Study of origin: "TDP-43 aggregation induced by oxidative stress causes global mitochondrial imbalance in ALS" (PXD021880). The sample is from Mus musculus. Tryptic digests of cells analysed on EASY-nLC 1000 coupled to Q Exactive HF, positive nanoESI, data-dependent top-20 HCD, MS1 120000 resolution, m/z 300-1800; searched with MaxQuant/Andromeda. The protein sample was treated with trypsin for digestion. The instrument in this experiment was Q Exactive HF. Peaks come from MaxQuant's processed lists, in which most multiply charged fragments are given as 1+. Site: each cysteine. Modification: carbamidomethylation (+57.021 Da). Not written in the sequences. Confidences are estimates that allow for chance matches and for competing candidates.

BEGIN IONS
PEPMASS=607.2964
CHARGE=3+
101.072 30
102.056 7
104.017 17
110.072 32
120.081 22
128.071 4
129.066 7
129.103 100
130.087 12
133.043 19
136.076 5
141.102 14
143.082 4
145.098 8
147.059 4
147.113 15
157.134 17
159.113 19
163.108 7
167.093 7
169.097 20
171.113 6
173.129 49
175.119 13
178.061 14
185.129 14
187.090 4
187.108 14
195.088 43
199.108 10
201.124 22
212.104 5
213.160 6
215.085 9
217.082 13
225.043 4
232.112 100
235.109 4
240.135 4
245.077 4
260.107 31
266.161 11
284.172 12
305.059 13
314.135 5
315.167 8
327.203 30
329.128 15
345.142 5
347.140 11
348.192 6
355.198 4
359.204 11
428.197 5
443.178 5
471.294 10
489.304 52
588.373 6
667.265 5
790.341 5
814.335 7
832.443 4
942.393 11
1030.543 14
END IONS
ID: CVSVQTDPTDEVP[Oxidation]TKK
Assignment confidence: likely, 65%
Observed mass: 1818.867 Da
Ion assignments: 101.072: immonium Q | 102.056: immonium E | 129.103: y1-H2O | 130.087: y1-NH3 | 133.043: a1 | 147.113: y1 | 232.112: a2 | 260.107: b2 | 314.135: TDP internal | 315.167: SVQ internal | 329.128: b3-H2O | 345.142: QTD internal | 347.140: b3 | 428.197: b4-H2O | 443.178: PTDE internal | 471.294: y4-H2O | 489.304: y4 | 588.373: y5 | 790.341: b7 | 832.443: y7 | 1030.543: y9